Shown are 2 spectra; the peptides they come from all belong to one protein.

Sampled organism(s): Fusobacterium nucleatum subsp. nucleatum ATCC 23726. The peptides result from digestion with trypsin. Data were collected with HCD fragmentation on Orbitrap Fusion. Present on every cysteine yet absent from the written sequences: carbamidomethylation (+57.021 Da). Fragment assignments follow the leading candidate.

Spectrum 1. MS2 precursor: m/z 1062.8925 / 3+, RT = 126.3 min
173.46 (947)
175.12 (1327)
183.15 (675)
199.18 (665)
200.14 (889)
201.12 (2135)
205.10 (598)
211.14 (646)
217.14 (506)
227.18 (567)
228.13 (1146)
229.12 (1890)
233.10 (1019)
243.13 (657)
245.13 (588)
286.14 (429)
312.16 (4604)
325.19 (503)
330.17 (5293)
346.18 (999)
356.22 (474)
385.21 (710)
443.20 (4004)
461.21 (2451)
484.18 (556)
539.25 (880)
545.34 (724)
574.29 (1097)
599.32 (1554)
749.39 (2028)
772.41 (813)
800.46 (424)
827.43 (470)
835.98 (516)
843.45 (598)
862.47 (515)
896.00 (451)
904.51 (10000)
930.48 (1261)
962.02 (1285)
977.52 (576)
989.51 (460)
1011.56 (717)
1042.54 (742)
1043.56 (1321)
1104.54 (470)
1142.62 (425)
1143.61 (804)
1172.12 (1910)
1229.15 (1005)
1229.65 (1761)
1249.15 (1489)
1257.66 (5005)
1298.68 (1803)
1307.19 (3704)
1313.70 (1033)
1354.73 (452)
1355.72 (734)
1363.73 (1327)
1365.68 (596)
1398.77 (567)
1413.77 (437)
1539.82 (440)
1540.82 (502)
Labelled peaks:
* 904.51 = y(16)^2
* 330.17 = b(3)
* 1257.66 = y(23)^2
* 312.16 = b(3)-H2O
* 443.20 = b(4)-H2O
* 1307.19 = y(24)^2
* 461.21 = b(4)
* 201.12 = a(2)
* 1172.12 = y(21)^2
* 229.12 = b(2)
* 1298.68 = y(24)-NH3^2
* 1229.65 = y(22)^2 iso1
* 1249.15 = y(23)-NH3^2
* 175.12 = y(1)
* 1363.73 = y(25)^2
* 962.02 = y(17)^2
* 574.29 = b(5)
* 233.10 = internal-TM
* 1229.15 = y(22)^2
* 346.18 = internal-ITM
* 1143.61 = y(20)^2
* 545.34 = y(5)
* 1011.56 = y(18)^2
* 243.13 = internal-LE
* 205.10 = internal-TM-CO
* 245.13 = internal-MI
* 1398.77 = y(12)-NH3
* 835.98 = y(15)^2
* 217.14 = internal-MI-CO
* 1354.73 = y(25)-H2O^2
* 896.00 = y(16)-NH3^2
* 800.46 = y(14)^2
First choice: DITMIVGNGYTVDHAAITLEELRESAVLR - firm

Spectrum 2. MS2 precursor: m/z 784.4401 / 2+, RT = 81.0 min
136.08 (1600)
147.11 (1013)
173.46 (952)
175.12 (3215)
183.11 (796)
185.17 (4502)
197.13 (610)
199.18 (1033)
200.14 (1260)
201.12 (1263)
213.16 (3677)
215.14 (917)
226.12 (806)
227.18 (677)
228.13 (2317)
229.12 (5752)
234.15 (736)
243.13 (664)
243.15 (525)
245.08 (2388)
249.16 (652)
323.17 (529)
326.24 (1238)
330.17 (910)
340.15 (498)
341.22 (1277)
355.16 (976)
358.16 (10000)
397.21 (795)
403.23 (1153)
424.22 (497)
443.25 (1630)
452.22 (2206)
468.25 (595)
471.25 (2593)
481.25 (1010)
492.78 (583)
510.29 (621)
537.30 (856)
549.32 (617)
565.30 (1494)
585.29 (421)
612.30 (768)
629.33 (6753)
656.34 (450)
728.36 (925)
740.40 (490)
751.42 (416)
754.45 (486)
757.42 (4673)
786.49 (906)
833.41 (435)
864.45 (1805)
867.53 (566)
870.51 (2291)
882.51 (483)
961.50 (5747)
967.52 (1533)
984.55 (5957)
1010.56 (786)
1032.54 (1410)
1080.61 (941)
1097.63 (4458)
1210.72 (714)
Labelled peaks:
* 358.16 = b(3)
* 629.33 = y(5)
* 984.55 = y(8)
* 229.12 = b(2)
* 757.42 = y(6)
* 1097.63 = y(9)
* 175.12 = y(1)
* 471.25 = b(4)
* 245.08 = internal-DE
* 228.13 = internal-IN
* 870.51 = y(7)
* 443.25 = a(4)
* 967.52 = y(8)-NH3
* 341.22 = internal-IIN
* 201.12 = a(2)
* 200.14 = internal-IN-CO
* 403.23 = y(3)
* 199.18 = internal-II-CO
* 1080.61 = y(9)-NH3
* 215.14 = internal-EI-CO
* 330.17 = a(3)
* 612.30 = y(5)-NH3
* 1210.72 = y(10)
* 227.18 = internal-II
* 243.13 = internal-EI
* 549.32 = y(9)^2
* 492.78 = y(8)^2
* 340.15 = b(3)-H2O
* 740.40 = y(6)-NH3
First choice: IDEIINIKPEIDR - firm

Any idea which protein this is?
L-erythro-3,5-diaminohexanoate dehydrogenase (kdd, Q8RHX3).

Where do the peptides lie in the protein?
IDEIINIKPEIDR (126-138), DITMIVGNGYTVDHAAITLEELRESAVLR (309-337).

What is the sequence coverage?
Residue count: 42 covered of 345 total (12%).